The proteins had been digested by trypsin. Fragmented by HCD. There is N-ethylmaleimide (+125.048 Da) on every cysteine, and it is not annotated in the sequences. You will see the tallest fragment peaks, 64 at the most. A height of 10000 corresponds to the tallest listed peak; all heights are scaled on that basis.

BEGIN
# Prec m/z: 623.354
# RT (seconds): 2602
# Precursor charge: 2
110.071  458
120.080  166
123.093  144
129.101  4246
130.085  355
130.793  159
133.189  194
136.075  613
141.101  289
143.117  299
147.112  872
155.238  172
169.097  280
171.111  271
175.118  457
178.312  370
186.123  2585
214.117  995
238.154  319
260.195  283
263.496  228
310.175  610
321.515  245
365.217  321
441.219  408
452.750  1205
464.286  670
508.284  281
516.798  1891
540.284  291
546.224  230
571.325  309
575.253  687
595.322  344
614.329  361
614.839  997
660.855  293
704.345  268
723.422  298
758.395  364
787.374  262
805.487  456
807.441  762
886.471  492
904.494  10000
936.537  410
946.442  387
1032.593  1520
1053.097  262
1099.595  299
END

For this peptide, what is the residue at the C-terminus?
Lysine (K).

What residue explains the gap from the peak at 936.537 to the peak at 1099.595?
The interval measures 163.058 and matches tyrosine (Y), residue mass 163.063.

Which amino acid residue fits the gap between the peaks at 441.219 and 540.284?
A difference of 99.065 is observed; it matches valine (V), residue mass 99.068.

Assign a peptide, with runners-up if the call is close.
NVKPPAVVMYK (0.99)

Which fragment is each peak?
129.101 (y1-H2O); 130.085 (y1-NH3); 136.075 (immonium Y); 141.101 (int PA-CO); 143.117 (int AV-CO); 147.112 (y1); 169.097 (int PA); 171.111 (int AV); 186.123 (a2); 214.117 (b2); 310.175 (y2); 365.217 (int PPAV); 441.219 (y3); 452.750 (y8++); 464.286 (int PPAVV); 508.284 (y9-NH3++); 516.798 (y9++); 540.284 (y4); 595.322 (int PPAVVM); 614.839 (p-NH3++); 805.487 (b8); 807.441 (y7); 904.494 (y8); 936.537 (b9); 1032.593 (y9); 1099.595 (b10)

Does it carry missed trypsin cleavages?
Zero missed sites.

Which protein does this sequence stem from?
Protein disulfide-isomerase (FGENESH: predicted gene_13.52, A0A0K3CT26, Rhodotorula toruloides), residues 240 to 250; it is shared, with other genes numbering 3.

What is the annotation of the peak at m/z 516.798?
The peak at m/z 516.798 is assigned to y9++, which represents the last 9 residues (KPPAVVMYK), charge 2+.